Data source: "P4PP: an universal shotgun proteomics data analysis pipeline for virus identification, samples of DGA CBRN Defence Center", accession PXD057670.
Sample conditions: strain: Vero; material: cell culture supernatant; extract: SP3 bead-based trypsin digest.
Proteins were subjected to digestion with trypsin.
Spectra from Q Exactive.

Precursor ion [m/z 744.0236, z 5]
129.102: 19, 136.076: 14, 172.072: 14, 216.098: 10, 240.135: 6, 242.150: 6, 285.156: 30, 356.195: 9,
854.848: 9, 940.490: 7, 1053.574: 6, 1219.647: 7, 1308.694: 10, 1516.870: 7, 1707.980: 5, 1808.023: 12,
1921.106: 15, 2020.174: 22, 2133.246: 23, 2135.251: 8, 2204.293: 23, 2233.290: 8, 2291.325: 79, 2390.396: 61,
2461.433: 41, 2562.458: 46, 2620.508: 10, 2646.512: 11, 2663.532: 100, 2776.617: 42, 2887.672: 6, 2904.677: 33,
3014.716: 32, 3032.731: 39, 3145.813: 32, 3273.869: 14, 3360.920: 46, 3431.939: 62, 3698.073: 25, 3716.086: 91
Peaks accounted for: [(172.07, "b2"), (216.10, "int(SQ)"), (242.15, "int(QI)"), (285.16, "b3"), (356.20, "b4"), (940.49, "b9"), (1053.57, "b10"), (1308.69, "b13-18"), (1516.87, "y28^2"), (1808.02, "y16"), (1921.11, "y17"), (2020.17, "y18"), (2133.25, "y19"), (2204.29, "y20"), (2291.33, "y21"), (2390.40, "y22"), (2461.43, "y23"), (2646.51, "y25-17"), (2663.53, "y25"), (2776.62, "y26"), (2904.68, "y27"), (3014.72, "y28-18"), (3032.73, "y28"), (3145.81, "y29"), (3273.87, "y30"), (3360.92, "y31"), (3431.94, "y32"), (3716.09, "precursor")]
First choice: NGLASQIQQLTTAVSALVIGQATRPQPPRPRPPPR - secure, 99%
PTMs: none
Elemental formula: C162H275N53O47
Calculated mass: 3715.0758 Da
Error: +1.6 ppm
Intensity explained: 84%
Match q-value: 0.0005
Order not shown by the fragments: N1-G2, G20-R35